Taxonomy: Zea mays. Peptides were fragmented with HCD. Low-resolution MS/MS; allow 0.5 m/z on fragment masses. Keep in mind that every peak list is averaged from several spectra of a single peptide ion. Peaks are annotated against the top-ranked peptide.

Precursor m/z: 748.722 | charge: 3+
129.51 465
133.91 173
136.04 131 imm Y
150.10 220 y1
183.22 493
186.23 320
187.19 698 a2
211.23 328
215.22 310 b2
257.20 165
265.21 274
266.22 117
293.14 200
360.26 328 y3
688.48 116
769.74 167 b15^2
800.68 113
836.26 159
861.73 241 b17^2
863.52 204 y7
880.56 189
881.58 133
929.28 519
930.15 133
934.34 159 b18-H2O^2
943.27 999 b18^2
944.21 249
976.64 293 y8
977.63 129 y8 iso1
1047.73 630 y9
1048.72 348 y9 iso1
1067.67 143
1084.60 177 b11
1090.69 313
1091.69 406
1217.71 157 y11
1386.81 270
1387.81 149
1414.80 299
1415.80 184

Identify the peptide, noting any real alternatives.
DVAGKPEGLC(cam)GIAIRPSYPLM, secure

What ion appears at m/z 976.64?
The m/z 976.64 peak is y8, meaning the last 8 residues (IRPSYPLM), charge 1+.

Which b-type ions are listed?
b2, b11, b15, b17 and b18.